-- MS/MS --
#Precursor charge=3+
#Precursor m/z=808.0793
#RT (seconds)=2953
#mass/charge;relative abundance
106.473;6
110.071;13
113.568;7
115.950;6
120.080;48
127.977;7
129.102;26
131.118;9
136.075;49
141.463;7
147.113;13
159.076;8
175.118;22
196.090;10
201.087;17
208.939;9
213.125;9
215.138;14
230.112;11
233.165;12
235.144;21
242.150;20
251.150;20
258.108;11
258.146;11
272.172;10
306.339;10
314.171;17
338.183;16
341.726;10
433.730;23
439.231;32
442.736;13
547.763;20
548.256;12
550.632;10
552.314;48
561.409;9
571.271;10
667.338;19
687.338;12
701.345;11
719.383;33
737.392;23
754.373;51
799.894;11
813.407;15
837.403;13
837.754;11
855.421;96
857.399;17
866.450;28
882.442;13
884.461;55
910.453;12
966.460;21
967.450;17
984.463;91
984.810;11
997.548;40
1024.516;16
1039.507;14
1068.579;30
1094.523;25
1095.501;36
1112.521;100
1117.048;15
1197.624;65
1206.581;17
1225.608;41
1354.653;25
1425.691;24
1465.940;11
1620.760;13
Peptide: unidentified
Neutral mass: 2421.216 Da

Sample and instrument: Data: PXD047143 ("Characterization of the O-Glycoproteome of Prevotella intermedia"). Species sampled: Prevotella intermedia ATCC 25611 = DSM 20706. Protein cleavage by trypsin. Recorded on Orbitrap Fusion Lumos.